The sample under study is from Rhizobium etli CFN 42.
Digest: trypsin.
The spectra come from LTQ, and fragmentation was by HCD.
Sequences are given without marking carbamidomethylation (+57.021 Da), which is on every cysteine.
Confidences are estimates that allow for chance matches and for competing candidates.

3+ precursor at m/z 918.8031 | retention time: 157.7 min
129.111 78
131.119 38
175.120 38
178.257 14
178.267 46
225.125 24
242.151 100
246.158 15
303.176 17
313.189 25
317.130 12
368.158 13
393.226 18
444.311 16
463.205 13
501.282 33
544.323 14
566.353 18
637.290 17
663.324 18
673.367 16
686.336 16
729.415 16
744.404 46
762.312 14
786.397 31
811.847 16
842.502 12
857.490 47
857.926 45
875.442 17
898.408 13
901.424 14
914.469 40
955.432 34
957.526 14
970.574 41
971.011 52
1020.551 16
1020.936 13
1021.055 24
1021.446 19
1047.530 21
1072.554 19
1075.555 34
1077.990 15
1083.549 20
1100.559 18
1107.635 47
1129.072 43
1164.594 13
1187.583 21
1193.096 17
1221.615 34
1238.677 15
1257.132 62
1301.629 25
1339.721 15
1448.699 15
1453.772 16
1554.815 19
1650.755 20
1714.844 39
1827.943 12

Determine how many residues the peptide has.
Residue count: 26.

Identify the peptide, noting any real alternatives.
{"LQAGGAGCVLICTNTMHLIAEQVAAR": "99%"}

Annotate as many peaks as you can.
175.120: y1 | 225.125: b2-NH3 | 242.151: b2 | 246.158: y2 | 313.189: b3 | 317.130: internal-GCV | 544.323: y5 | 673.367: y6 | 744.404: y7 | 857.490: y8 | 857.926: y15^2 | 914.469: y16^2 | 970.574: y9 | 971.011: y17^2 | 1020.551: y18^2 | 1021.055: y18^2 M+1 | 1100.559: y19^2 | 1107.635: y10 | 1129.072: y20^2 | 1164.594: y21^2 | 1193.096: y22^2 | 1221.615: y23^2 | 1238.677: y11 | 1257.132: y24^2 | 1339.721: y12 | 1453.772: y13 | 1554.815: y14 | 1714.844: y15 | 1827.943: y16

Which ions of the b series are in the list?
b2 and b3.

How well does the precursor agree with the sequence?
Referenced to the computed m/z of 918.7998, the error is +3.6 ppm.

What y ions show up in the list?
y1, y2, y5, y6, y7, y8, y9, y10, y11, y12, y13, y14, y15, y16, y17, y18, y19, y20, y21, y22, y23 and y24.

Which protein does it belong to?
Probable aspartate racemase protein (RHE_CH02763, Q2K6K4), residues 71 to 96.